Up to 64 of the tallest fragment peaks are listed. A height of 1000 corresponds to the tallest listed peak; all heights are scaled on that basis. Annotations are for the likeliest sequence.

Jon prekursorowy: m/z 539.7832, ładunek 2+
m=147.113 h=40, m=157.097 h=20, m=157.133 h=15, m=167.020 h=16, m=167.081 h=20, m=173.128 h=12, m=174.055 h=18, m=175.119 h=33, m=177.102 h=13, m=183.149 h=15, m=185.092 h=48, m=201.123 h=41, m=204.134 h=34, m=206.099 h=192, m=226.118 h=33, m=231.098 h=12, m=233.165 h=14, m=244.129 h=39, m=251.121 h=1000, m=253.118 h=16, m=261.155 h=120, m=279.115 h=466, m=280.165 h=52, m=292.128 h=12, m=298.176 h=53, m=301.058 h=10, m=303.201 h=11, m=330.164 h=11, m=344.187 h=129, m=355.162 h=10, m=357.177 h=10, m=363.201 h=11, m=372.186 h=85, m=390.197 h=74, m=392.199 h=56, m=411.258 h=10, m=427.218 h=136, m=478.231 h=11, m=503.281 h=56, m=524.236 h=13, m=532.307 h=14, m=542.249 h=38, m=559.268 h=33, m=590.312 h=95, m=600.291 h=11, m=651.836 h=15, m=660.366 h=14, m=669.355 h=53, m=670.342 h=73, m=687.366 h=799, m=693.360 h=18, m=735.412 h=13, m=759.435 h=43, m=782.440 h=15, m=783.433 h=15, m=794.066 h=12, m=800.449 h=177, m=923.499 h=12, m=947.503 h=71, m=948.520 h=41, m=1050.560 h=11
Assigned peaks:
147.113: y1
157.097: internal-PS-28
167.081: internal-PS-18
173.128: internal-SL-28
185.092: internal-PS
201.123: internal-SL
244.129: y2-17
251.121: a2
261.155: y2
279.115: b2
280.165: internal-LPS-18
298.176: internal-LPS
330.164: internal-SLE
344.187: y6^2
357.177: internal-LEN
372.186: y3-18
390.197: y3
392.199: b3
411.258: internal-LPSL
427.218: internal-PSLE
503.281: y4
590.312: y5
669.355: y6-18
670.342: y6-17
687.366: y6
782.440: y7-18
800.449: y7
Likeliest peptide: MFLPSLENK
Chance of being right: 0.99
Not ruled out: none found
Modifications: none
Monoisotopic mass: 1077.5529 Da
Mass error: -0.9 ppm
Intensity explained: 81%
Organism: Rattus norvegicus

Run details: The origin of the sample is Rattus norvegicus. Conditions of this sample: material: beta cell line (insulinoma cells); extract: anti-FLAG co-immunoprecipitate, on-bead tryptic digest. The proteins had been digested by trypsin. Note that the data were acquired on Q Exactive with HCD fragmentation.